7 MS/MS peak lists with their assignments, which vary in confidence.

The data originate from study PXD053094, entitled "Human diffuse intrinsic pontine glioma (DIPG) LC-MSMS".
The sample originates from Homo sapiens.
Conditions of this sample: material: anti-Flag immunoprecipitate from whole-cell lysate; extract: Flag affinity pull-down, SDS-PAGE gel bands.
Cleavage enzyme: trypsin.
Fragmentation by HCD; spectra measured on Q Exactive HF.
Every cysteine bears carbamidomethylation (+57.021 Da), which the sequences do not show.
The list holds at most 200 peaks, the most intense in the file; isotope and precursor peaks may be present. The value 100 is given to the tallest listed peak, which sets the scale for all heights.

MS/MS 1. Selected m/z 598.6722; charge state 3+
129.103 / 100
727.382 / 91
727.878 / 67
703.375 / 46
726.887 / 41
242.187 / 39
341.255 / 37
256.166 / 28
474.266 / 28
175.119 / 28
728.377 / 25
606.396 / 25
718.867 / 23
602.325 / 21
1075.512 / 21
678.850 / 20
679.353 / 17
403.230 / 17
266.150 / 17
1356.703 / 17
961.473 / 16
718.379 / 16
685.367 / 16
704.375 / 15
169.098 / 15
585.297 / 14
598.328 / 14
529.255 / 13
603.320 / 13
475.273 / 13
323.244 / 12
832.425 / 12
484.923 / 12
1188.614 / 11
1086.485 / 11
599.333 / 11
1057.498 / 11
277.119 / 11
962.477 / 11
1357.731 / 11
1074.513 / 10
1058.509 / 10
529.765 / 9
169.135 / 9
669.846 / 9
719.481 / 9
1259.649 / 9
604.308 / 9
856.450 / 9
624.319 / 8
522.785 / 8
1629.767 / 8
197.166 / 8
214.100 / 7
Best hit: LKVPPAINQ[-17.0265]FTQALDR
Assignment confidence: uncertain
Other possibilities: LKVPPAIN[-17.0265]QFTQALDR, outside chance
These differ only in where the modification sits.
Measured neutral mass: 1792.995 Da
Annotation for the leading candidate: 169.098 internal PA, 175.119 y1, 242.187 b2, 266.150 internal PPA, 323.244 b3-H2O, 341.255 b3, 403.230 y3, 474.266 y4, 475.273 y4 isotope, 529.255 y9-H2O²⁺, 585.297 y5-NH3, 602.325 y5, 604.308 internal PPAINQ[-17.0265], 606.396 b6, 669.846 y12-H2O²⁺, 678.850 y12²⁺, 679.353 y12²⁺ isotope, 685.367 y6-H2O, 703.375 y6, 704.375 y6 isotope, 718.379 y13-H2O²⁺, 718.867 y13-NH3²⁺, 719.481 b7, 727.382 y13²⁺, 727.878 y13²⁺ isotope, 728.377 y13²⁺ 2nd isotope, 832.425 y7-H2O, 961.473 y8, 962.477 y8 isotope, 1057.498 y9-H2O, 1058.509 y9-H2O isotope, 1075.512 y9, 1188.614 y10, 1259.649 y11, 1356.703 y12

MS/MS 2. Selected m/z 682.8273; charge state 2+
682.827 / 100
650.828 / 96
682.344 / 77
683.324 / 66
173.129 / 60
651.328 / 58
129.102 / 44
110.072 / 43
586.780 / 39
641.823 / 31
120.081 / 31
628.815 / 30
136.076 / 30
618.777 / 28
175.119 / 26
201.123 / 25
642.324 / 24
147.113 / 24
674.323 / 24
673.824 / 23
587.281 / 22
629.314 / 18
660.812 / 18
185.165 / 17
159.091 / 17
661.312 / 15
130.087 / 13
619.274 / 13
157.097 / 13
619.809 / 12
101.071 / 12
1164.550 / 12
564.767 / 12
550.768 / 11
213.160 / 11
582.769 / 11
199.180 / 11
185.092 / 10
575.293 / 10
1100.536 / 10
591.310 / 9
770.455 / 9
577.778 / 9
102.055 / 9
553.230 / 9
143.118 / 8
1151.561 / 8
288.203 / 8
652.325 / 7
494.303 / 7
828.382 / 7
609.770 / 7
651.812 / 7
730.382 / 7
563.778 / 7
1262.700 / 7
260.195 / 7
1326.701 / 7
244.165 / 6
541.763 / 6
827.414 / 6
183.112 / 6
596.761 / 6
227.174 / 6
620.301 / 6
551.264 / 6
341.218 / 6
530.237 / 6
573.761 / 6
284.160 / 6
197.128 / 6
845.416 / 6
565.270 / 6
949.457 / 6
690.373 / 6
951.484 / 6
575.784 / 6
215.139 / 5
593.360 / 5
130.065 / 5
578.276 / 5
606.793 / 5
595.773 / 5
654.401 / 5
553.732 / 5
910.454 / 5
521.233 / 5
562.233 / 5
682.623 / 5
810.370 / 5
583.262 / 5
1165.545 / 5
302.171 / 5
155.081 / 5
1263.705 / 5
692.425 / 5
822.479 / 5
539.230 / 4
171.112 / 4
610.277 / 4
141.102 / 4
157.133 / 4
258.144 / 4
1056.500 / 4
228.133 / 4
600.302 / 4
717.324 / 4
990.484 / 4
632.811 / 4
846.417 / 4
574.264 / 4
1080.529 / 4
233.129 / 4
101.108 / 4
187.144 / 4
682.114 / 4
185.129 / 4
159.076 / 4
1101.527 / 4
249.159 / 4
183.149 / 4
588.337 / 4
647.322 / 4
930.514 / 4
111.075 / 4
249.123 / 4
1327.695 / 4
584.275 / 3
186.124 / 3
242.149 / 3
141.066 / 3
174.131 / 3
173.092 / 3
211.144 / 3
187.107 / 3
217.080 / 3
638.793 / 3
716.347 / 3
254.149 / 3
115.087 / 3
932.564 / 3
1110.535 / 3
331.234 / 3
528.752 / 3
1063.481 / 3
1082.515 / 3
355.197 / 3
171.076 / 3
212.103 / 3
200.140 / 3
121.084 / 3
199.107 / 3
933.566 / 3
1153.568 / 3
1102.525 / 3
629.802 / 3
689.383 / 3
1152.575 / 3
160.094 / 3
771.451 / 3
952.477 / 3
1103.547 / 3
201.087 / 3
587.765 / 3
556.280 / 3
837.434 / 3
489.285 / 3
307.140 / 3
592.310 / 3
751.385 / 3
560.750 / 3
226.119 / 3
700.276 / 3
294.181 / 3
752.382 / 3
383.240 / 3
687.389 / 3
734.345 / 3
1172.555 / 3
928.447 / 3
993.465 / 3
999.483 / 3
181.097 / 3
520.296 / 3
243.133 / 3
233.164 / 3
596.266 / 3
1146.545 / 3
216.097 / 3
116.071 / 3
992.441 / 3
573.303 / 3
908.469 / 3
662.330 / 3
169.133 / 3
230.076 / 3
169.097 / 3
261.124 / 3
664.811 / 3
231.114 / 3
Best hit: TVTAM[+15.9949]DVVYALK, carrying a calcium ion in place of two protons (+37.947 Da) at an undetermined site
Assignment confidence: probable
Measured neutral mass: 1363.640 Da
Annotation: 101.108 imm K, 129.102 y1-H2O, 130.087 y1-NH3, 136.076 imm Y, 147.113 y1, 173.129 a2, 174.131 a2 isotope, 183.112 b2-H2O, 201.123 b2, 260.195 y2, 284.160 b3-H2O, 302.171 b3, 331.234 y3, 355.197 b4-H2O, 494.303 y4, 550.768 y10-CH4SO²⁺, 573.761 y10-H2O²⁺, 574.264 y10-H2O²⁺ isotope, 582.769 y10²⁺, 593.360 y5, 650.828 prec-CH4SO²⁺, 651.328 prec-CH4SO²⁺ isotope, 673.824 prec-H2O²⁺, 674.323 prec-NH3²⁺, 682.827 prec²⁺, 683.324 prec²⁺ isotope, 692.425 y6, 827.414 y7-H2O, 828.382 y7-NH3, 845.416 y7, 846.417 y7 isotope, 928.447 y8-CH4SO, 992.441 y8, 999.483 y9-CH4SO, 1063.481 y9, 1100.536 y10-CH4SO, 1164.550 y10, 1165.545 y10 isotope

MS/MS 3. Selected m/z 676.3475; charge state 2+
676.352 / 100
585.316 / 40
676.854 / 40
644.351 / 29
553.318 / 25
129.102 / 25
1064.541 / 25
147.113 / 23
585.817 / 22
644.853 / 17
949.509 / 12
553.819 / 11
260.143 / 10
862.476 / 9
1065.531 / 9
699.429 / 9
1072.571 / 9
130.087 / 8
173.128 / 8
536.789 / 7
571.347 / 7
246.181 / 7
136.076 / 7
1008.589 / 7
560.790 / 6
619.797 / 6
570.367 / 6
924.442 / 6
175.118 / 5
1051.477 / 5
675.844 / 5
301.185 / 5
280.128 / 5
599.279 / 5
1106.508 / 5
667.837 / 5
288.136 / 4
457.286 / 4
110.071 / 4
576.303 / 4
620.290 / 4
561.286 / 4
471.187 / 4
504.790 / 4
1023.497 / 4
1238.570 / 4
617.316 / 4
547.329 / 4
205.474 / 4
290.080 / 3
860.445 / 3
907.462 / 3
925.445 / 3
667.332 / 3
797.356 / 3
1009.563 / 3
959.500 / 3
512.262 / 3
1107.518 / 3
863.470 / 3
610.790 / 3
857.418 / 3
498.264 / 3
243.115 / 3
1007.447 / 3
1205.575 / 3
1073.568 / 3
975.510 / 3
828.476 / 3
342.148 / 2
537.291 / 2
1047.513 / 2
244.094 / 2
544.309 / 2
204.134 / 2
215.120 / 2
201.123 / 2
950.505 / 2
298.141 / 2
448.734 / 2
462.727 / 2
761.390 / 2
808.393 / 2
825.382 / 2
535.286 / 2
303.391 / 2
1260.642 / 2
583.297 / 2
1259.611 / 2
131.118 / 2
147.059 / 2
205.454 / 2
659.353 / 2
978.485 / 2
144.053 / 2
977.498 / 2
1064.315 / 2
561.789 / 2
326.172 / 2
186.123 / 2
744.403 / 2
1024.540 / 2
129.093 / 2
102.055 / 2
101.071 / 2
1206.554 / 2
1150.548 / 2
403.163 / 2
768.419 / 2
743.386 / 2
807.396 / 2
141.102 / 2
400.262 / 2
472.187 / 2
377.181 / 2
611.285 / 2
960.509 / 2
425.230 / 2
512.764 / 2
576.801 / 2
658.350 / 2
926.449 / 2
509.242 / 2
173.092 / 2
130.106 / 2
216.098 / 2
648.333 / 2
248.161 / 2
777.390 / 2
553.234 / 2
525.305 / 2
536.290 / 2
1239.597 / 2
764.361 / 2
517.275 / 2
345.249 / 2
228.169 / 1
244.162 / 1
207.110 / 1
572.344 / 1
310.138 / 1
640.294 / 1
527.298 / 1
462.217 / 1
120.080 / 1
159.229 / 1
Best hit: [-18.0106]-EAPPM[+15.9949]EKPEVVK
Assignment confidence: favoured
Measured neutral mass: 1350.680 Da
Annotation: 102.055 imm E, 129.102 y1-H2O, 130.087 y1-NH3, 130.106 y1-H2O isotope, 147.113 y1, 228.169 y2-H2O, 246.181 y2, 280.128 b3, 326.172 internal PEV, 342.148 internal PPM[+15.9949], 345.249 y3, 377.181 b4, 471.187 internal PPM[+15.9949]E, 472.187 internal PPM[+15.9949]E isotope, 504.790 y9-CH4SO²⁺, 536.789 y9²⁺, 537.291 y9²⁺ isotope, 553.318 y10-CH4SO²⁺, 553.819 y10-CH4SO²⁺ isotope, 571.347 y5, 576.303 y10-H2O²⁺, 576.801 y10-H2O²⁺ isotope, 585.316 y10²⁺, 585.817 y10²⁺ isotope, 644.351 prec-CH4SO²⁺, 644.853 prec-CH4SO²⁺ isotope, 667.332 prec-H2O²⁺, 667.837 prec-NH3²⁺, 676.352 prec²⁺, 676.854 prec²⁺ isotope, 699.429 y6, 828.476 y7, 975.510 y8, 1007.447 b9, 1072.571 y9, 1073.568 y9 isotope, 1106.508 b10, 1107.518 b10 isotope, 1205.575 b11

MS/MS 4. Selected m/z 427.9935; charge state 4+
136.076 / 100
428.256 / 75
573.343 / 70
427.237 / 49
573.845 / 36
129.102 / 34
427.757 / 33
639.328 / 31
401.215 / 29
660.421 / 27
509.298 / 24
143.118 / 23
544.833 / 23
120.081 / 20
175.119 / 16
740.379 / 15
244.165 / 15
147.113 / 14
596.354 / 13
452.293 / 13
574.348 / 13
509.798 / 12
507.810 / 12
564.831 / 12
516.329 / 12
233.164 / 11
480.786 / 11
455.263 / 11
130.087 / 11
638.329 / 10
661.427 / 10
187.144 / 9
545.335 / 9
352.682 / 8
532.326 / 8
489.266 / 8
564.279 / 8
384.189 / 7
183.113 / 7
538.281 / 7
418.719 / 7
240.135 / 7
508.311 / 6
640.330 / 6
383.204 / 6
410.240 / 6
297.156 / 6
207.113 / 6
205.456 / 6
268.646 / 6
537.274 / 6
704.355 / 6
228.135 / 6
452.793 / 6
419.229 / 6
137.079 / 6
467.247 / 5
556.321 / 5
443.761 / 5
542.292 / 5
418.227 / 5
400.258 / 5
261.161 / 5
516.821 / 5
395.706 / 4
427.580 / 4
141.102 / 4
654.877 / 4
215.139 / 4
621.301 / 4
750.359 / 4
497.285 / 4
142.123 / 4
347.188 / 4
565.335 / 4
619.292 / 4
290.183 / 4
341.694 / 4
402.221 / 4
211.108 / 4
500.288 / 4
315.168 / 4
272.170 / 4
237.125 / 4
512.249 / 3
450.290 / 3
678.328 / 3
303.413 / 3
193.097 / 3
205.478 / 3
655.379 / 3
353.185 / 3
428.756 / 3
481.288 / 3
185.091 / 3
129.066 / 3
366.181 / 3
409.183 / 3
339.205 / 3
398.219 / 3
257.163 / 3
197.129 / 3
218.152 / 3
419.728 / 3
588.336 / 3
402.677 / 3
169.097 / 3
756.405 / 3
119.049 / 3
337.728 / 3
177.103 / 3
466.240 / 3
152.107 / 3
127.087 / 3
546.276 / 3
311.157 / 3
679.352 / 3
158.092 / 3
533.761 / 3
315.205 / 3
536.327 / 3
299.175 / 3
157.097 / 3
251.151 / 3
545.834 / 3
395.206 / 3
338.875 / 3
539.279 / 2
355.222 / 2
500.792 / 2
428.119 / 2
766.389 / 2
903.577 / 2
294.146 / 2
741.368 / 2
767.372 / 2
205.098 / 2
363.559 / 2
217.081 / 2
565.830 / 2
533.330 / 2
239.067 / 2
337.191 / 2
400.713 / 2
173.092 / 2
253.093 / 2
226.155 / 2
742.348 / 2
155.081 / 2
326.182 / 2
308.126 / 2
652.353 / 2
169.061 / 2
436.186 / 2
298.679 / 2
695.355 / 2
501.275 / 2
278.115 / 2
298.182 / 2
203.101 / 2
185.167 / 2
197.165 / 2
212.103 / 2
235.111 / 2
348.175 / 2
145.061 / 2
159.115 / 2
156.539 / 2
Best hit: KQSGYGGQTK[+14.0157]PIFRK
Assignment confidence: probable
Intensity explained: 45%
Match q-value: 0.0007
Measured neutral mass: 1707.945 Da
Order not shown by the fragments: K1-Q2, S3-G4, T9-K10, P11-I12, F13-R14
Annotation: 120.081 b2-H2O²⁺, 129.102 y1-H2O, 130.087 y1-NH3, 136.076 imm Y, 137.079 imm Y isotope, 145.061 internal SG, 147.113 y1, 226.155 internal TK[+14.0157]-H2O, 233.164 internal IF-CO, 240.135 b2-NH3, 244.165 internal TK[+14.0157], 257.163 b2, 261.161 internal IF, 278.115 internal GYG, 308.126 internal SGY, 311.157 b6²⁺, 326.182 b3-H2O, 363.559 y9³⁺, 383.204 b4-H2O, 384.189 b4-NH3, 401.215 b4, 402.221 b4 isotope, 436.186 internal QSGY, 450.290 y3, 452.293 y7²⁺, 452.793 y7²⁺ isotope, 507.810 y8-NH3²⁺, 508.311 y8-NH3²⁺ isotope, 516.329 y8²⁺, 536.327 y9-NH3²⁺, 544.833 y9²⁺, 545.335 y9²⁺ isotope, 545.834 y9²⁺ 2nd isotope, 546.276 b5-H2O, 564.279 b5, 564.831 y10-NH3²⁺, 565.335 y10-NH3²⁺ isotope, 573.343 y10²⁺, 573.845 y10²⁺ isotope, 574.348 y10²⁺ 2nd isotope, 621.301 b6, 654.877 y11²⁺, 655.379 y11²⁺ isotope, 660.421 y5, 661.427 y5 isotope, 678.328 b7, 695.355 b13-NH3²⁺, 903.577 y7

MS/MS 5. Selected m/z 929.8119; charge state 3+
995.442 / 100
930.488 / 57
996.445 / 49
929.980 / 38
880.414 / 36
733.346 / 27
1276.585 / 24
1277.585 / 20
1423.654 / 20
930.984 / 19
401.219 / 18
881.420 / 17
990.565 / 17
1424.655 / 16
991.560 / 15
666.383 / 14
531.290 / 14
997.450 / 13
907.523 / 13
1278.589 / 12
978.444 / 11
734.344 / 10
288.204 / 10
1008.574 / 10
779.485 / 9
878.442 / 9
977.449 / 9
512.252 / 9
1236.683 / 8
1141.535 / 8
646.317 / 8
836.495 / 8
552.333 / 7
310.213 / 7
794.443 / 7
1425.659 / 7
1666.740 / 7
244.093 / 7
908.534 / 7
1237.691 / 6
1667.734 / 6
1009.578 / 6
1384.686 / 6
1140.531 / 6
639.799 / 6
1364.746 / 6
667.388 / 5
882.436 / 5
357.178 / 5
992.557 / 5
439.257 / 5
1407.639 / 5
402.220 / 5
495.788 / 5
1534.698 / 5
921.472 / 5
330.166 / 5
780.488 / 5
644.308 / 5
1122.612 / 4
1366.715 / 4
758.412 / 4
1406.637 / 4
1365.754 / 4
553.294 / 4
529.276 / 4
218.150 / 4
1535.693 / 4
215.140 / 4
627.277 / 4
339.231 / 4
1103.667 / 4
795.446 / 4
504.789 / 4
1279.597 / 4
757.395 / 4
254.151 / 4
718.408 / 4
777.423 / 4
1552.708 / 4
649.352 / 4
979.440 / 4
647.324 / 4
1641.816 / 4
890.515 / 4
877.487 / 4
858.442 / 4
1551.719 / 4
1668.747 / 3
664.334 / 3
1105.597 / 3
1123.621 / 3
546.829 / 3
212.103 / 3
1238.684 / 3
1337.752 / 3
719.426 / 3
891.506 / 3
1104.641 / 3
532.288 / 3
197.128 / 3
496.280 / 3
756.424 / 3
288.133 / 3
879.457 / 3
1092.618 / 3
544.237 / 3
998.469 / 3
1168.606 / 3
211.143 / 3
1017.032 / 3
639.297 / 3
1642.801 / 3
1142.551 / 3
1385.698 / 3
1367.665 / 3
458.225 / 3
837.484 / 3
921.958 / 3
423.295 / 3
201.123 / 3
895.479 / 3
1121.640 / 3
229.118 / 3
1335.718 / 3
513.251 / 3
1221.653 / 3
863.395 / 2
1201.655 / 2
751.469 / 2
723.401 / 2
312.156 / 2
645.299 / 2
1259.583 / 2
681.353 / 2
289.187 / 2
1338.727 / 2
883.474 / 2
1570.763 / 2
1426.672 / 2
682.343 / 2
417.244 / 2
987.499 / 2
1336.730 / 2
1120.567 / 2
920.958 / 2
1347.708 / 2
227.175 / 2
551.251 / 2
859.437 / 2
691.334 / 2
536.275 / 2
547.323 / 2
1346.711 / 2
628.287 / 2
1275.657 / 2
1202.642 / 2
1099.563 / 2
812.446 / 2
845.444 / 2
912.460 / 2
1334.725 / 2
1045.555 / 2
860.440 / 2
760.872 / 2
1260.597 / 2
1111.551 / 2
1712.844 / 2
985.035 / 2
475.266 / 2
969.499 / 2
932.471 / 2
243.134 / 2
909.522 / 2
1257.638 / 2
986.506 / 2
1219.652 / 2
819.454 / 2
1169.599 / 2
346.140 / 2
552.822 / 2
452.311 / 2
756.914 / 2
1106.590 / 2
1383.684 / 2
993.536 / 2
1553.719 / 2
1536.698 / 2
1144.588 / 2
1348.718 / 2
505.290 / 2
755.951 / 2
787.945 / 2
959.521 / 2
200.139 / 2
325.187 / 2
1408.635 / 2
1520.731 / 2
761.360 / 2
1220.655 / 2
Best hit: IPVIENLGATLDQFD[-18.0106]AIDFSDNEIR
Assignment confidence: probable
Intensity explained: 53%
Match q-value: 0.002
Measured neutral mass: 2786.414 Da
Order not shown by the fragments: I1-P2, L7-G8, D15-I17, I24-R25
Annotation: 197.128 internal PV, 201.123 internal LD-CO, 211.143 b2, 215.140 internal TL, 229.118 internal LD, 243.134 internal IE, 244.093 internal EN, 288.204 y2, 310.213 b3, 312.156 internal TLD-H2O, 330.166 internal TLD, 357.178 internal IEN, 417.244 y3, 423.295 b4, 439.257 internal PVIE, 458.225 internal TLDQ, 531.290 y4, 552.333 b5, 646.317 y5, 647.324 y5 isotope, 649.352 b6-NH3, 666.383 b6, 667.388 b6 isotope, 733.346 y6, 734.344 y6 isotope, 819.454 b8-NH3, 836.495 b8, 863.395 y7-NH3, 880.414 y7, 881.420 y7 isotope, 907.523 b9, 908.534 b9 isotope, 990.565 b10-H2O, 995.442 y8, 996.445 y8 isotope, 997.450 y8 2nd isotope, 1008.574 b10, 1009.578 b10 isotope, 1104.641 b11-NH3, 1219.652 b12-NH3, 1220.655 b12-NH3 isotope, 1221.653 b12-NH3 2nd isotope, 1236.683 b12, 1237.691 b12 isotope, 1238.684 b12 2nd isotope, 1276.585 y11, 1277.585 y11 isotope, 1278.589 y11 2nd isotope, 1279.597 y11 3rd isotope, 1347.708 b13-NH3, 1348.718 b13-NH3 isotope, 1364.746 b13, 1365.754 b13 isotope, 1406.637 y12-NH3, 1407.639 y12-NH3 isotope, 1408.635 y12-NH3 2nd isotope, 1423.654 y12, 1424.655 y12 isotope, 1425.659 y12 2nd isotope, 1426.672 y12 3rd isotope, 1534.698 y13-NH3, 1535.693 y13-NH3 isotope, 1536.698 y13-NH3 2nd isotope, 1551.719 y13, 1666.740 y14, 1667.734 y14 isotope, 1668.747 y14 2nd isotope

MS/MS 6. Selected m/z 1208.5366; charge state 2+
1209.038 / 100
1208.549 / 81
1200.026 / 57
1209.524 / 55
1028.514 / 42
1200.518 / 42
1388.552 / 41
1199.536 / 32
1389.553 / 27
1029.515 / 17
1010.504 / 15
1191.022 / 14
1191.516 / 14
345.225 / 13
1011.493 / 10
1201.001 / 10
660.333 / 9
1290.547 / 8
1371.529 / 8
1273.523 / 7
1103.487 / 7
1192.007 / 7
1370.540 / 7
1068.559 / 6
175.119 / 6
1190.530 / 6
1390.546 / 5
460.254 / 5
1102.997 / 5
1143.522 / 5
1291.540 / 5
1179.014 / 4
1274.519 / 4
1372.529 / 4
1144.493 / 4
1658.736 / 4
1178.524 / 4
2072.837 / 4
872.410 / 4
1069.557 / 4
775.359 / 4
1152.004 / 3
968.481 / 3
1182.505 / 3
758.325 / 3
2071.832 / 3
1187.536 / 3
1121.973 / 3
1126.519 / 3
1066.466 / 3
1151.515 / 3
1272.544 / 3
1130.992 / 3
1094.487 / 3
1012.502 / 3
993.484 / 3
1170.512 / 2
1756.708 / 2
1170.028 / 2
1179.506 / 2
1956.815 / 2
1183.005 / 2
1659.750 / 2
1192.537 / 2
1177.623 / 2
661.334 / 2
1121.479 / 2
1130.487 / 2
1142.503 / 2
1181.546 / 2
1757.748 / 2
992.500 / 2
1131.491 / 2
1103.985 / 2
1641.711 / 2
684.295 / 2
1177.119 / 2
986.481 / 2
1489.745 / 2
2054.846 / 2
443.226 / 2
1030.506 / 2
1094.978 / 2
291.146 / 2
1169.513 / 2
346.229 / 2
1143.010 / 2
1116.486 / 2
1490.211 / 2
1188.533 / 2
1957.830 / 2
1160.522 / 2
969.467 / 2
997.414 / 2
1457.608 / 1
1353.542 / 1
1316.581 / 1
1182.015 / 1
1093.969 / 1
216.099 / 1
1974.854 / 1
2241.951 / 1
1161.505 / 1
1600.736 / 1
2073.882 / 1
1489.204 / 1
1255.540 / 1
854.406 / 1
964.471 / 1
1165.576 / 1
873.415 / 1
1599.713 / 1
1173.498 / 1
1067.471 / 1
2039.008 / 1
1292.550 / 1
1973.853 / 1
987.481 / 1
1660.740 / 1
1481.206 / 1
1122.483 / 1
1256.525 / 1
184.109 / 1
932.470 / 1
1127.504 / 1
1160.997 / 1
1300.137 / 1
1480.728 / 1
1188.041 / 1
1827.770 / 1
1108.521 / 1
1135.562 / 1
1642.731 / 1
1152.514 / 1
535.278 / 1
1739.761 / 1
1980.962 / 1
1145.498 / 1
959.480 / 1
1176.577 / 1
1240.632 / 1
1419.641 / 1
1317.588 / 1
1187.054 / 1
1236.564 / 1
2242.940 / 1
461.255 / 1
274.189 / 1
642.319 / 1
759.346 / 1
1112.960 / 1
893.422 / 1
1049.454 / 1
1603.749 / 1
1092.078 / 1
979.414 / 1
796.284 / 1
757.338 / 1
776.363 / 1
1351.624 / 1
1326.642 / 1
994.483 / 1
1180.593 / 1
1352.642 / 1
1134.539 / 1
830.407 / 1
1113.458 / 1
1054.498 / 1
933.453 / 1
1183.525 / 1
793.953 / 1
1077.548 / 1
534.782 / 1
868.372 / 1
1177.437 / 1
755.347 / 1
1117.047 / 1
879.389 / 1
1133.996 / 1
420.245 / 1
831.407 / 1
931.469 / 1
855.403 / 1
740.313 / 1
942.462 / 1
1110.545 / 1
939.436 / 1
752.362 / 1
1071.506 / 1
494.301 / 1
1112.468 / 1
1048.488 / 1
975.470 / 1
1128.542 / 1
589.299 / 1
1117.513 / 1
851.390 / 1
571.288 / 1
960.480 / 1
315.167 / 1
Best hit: NPPGFAFVEFEDPRDAEDAVR, carrying a potassium ion in place of a proton (+37.956 Da) at an undetermined site
Assignment confidence: probable
Measured neutral mass: 2415.059 Da
Annotation: 175.119 y1, 184.109 a2, 274.189 y2, 291.146 b3-H2O, 345.225 y3, 346.229 y3 isotope, 443.226 y4-NH3, 460.254 y4, 461.255 y4 isotope, 571.288 y5-H2O, 589.299 y5, 642.319 y6-H2O, 660.333 y6, 661.334 y6 isotope, 684.295 internal PRDAED, 757.338 y7-H2O, 758.325 y7-NH3, 775.359 y7, 776.363 y7 isotope, 830.407 b8, 831.407 b8 isotope, 931.469 y8, 979.414 b9-H2O, 997.414 b9, 1010.504 y9-H2O, 1011.493 y9-NH3, 1012.502 y9-NH3 isotope, 1028.514 y9, 1029.515 y9 isotope, 1093.969 y19-H2O²⁺, 1094.487 y19-NH3²⁺, 1102.997 y19²⁺, 1112.468 b20-H2O²⁺, 1116.486 a10, 1121.479 b20²⁺, 1121.973 b20²⁺ isotope, 1122.483 b20²⁺ 2nd isotope, 1126.519 y10-NH3, 1142.503 y20-H2O²⁺, 1143.010 y20-H2O²⁺ isotope, 1143.522 y10, 1144.493 b10, 1145.498 b10 isotope, 1151.515 y20²⁺, 1199.536 prec-H2O²⁺, 1200.026 prec-NH3²⁺, 1200.518 prec-NH3²⁺ isotope, 1255.540 b11-H2O, 1256.525 b11-NH3, 1273.523 b11, 1274.519 b11 isotope, 1370.540 b12-H2O, 1371.529 b12-NH3, 1372.529 b12-NH3 isotope, 1388.552 b12, 1389.553 b12 isotope, 1390.546 b12 2nd isotope, 1419.641 y12, 1641.711 b14, 1756.708 b15, 1827.770 b16, 1956.815 b17, 1957.830 b17 isotope, 2054.846 b18-NH3, 2071.832 b18, 2072.837 b18 isotope, 2241.951 b20, 2242.940 b20 isotope

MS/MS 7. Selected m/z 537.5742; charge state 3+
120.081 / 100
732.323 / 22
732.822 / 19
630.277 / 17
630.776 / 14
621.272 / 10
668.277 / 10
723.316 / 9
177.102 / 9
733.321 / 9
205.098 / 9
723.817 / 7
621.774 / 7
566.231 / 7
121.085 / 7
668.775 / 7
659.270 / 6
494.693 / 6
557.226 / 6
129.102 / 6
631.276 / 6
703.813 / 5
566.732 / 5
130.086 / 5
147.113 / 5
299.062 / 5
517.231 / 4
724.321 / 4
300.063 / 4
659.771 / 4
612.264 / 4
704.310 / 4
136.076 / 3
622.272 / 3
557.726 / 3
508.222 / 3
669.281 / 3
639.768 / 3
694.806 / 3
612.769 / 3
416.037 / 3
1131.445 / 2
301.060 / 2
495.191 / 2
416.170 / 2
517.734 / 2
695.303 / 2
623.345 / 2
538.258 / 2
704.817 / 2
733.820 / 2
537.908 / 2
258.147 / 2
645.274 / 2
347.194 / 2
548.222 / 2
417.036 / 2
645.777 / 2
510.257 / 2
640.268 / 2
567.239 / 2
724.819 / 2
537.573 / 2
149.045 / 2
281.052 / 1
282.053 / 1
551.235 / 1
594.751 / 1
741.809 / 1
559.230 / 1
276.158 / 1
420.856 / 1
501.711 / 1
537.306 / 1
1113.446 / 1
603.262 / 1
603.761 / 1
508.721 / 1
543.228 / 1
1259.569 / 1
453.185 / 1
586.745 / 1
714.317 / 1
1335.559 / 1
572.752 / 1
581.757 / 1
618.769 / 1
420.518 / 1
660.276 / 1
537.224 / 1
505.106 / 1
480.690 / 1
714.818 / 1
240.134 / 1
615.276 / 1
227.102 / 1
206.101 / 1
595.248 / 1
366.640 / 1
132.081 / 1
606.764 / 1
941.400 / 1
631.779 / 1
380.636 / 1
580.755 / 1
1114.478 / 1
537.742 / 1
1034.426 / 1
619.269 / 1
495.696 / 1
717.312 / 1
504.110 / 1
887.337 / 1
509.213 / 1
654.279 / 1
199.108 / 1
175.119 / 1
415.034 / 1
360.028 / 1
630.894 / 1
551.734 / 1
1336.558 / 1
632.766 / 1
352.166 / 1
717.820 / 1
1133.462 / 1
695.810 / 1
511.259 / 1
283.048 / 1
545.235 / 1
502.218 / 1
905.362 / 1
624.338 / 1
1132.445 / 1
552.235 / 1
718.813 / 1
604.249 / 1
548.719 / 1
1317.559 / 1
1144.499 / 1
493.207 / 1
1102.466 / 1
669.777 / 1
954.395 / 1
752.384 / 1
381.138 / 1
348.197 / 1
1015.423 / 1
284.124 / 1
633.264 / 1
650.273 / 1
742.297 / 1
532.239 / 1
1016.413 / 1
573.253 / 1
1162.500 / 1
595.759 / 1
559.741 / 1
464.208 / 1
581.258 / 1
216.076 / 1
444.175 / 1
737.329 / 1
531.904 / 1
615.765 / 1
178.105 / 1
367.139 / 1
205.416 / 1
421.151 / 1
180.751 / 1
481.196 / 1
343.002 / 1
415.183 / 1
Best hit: FGFPEGSVELYAEK, carrying a calcium ion in place of two protons (+37.947 Da) at an undetermined site
Assignment confidence: probable
Measured neutral mass: 1609.701 Da
Annotation: 120.081 imm F, 121.085 imm F isotope, 129.102 y1-H2O, 130.086 y1-NH3, 136.076 imm Y, 147.113 y1, 177.102 a2, 178.105 a2 isotope, 205.098 b2, 206.101 b2 isotope, 258.147 y2-H2O, 276.158 y2, 347.194 y3, 348.197 y3 isotope, 352.166 b3, 510.257 y4, 511.259 y4 isotope, 531.904 prec-NH3³⁺, 532.239 prec-NH3³⁺ isotope, 537.573 prec³⁺, 537.908 prec³⁺ isotope, 572.752 y10-H2O²⁺, 573.253 y10-H2O²⁺ isotope, 581.757 y10²⁺, 621.272 y11-H2O²⁺, 621.774 y11-H2O²⁺ isotope, 622.272 y11-H2O²⁺ 2nd isotope, 623.345 y5, 630.277 y11²⁺, 630.776 y11²⁺ isotope, 631.276 y11²⁺ 2nd isotope, 631.779 y11²⁺ 3rd isotope, 694.806 y12-H2O²⁺, 695.303 y12-H2O²⁺ isotope, 695.810 y12-H2O²⁺ 2nd isotope, 703.813 y12²⁺, 704.310 y12²⁺ isotope, 704.817 y12²⁺ 2nd isotope, 723.316 y13-H2O²⁺, 723.817 y13-H2O²⁺ isotope, 724.321 y13-H2O²⁺ 2nd isotope, 724.819 y13-H2O²⁺ 3rd isotope, 732.323 y13²⁺, 732.822 y13²⁺ isotope, 733.321 y13²⁺ 2nd isotope, 733.820 y13²⁺ 3rd isotope, 752.384 y6, 1144.499 y10-H2O, 1162.500 y10, 1317.559 b12-H2O, 1335.559 b12, 1336.558 b12 isotope